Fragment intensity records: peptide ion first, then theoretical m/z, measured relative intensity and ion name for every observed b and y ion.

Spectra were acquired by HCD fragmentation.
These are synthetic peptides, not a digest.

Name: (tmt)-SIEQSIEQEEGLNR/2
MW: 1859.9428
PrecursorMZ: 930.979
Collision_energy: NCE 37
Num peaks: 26
175.119 55 y1+
289.162 10 y2+
317.202 100 b1+
402.246 3 y3+
430.286 44 b2+
459.267 77 y4+
559.329 67 b3+
588.310 40 y5+
687.387 45 b4+
717.353 10 y6+
774.419 63 b5+
845.411 32 y7+
887.504 30 b6+
974.454 17 y8+
1016.546 35 b7+
1087.538 12 y9+
1144.605 14 b8+
1174.570 23 y10+
1273.647 9 b9+
1302.628 17 y11+
1402.690 6 b10+
1431.671 18 y12+
1459.711 5 b11+
1544.755 11 y13+
1572.795 1 b12+
1686.838 11 b13+

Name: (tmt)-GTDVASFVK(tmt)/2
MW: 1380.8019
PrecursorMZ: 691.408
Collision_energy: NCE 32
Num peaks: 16
287.192 10 b1+
376.276 53 y1+
388.239 9 b2+
475.344 20 y2+
503.266 100 b3+
602.335 29 b4+
622.413 16 y3+
673.372 28 b5+
709.445 31 y4+
760.404 22 b6+
780.482 34 y5+
879.550 51 y6+
907.472 26 b7+
994.577 10 y7+
1006.541 28 b8+
1095.625 7 y8+

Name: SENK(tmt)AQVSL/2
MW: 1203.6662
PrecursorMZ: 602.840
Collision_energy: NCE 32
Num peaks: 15
132.102 14 y1+
217.082 35 b2+
219.134 83 y2+
318.202 18 y3+
331.125 7 b3+
344.695 53 b4++
380.214 35 b5++
444.243 65 b6++
446.261 8 y4+
493.777 65 b7++
537.293 14 b8++
688.383 72 b4+
759.420 55 b5+
887.478 100 b6+
986.547 32 b7+

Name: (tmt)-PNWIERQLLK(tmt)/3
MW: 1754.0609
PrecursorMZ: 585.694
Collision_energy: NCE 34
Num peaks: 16
376.276 100 y1+
441.266 10 b2+
443.805 70 y5++
489.360 70 y2+
513.290 70 b6++
564.869 20 y7++
577.319 10 b7++
602.444 30 y3+
627.345 30 b3+
633.861 20 b8++
657.908 10 y8++
690.404 10 b9++
714.930 10 y9++
730.502 40 y4+
740.429 30 b4+
869.472 20 b5+